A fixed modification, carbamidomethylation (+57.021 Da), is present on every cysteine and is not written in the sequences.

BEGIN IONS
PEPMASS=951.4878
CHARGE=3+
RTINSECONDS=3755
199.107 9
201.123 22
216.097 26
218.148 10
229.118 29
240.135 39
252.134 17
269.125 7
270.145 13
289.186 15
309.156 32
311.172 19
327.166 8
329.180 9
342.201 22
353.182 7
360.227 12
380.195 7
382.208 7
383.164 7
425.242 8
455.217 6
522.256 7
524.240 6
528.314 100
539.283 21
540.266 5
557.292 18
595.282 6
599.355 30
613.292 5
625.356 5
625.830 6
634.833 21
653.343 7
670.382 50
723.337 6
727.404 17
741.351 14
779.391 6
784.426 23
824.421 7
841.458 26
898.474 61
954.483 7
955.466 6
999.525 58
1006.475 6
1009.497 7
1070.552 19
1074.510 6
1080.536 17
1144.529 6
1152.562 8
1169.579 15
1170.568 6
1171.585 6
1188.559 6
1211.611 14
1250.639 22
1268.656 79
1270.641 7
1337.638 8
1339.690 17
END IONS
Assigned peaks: y2 at 218.15, y3 at 289.19, y4 at 360.23, y6 at 528.31, y7 at 599.36, y10 at 784.43, y11 at 841.46, y12 at 898.47, y13 at 999.53, y14 at 1070.55, y15 at 1171.59, y16 at 1268.66, y16++ at 634.83, y17 at 1339.69, b2 at 229.12, b3 at 342.20, b5 at 557.29, b6 at 670.38, b7 at 727.40, y11-NH3 at 824.42, y16-H2O at 1250.64, y16-H2O++ at 625.83, b4-H2O at 425.24, b5-H2O at 539.28, b5-NH3 at 540.27, b6-NH3 at 653.34, b10-H2O at 954.48, b10-NH3 at 955.47, b13-H2O at 1169.58, b13-NH3 at 1170.57, a2 at 201.12, internal PT at 199.11, internal TN at 216.10, internal APA at 240.14, internal APT-H2O at 252.13, internal APT at 270.15, internal APAA at 311.17, internal SAPA at 327.17, internal ITN at 329.18, internal PAAAA at 382.21
Ranking:
#1 DLITNIGSSAGSAPAASAPTATGGGGAAPAAAAK	99%
Modified residues: none; Calculated mass: 2851.4312 Da; Precursor mass error: +3.6 ppm; Bond coverage: 18 of 33; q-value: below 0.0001; From protein: Large ribosomal subunit protein P1 (DPMN_183119, A0A9D4DGM2); Protein's organism: Dreissena polymorpha; Residues whose order the peaks leave open: D1-L2, T4-N5, S8-S17, G25-A27, P29-A30, A33-K34

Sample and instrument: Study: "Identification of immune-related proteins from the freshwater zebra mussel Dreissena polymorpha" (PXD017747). The sample comes from Dreissena polymorpha. The peptides come from proteins digested with trypsin. Acquisition instrument: Q Exactive HF.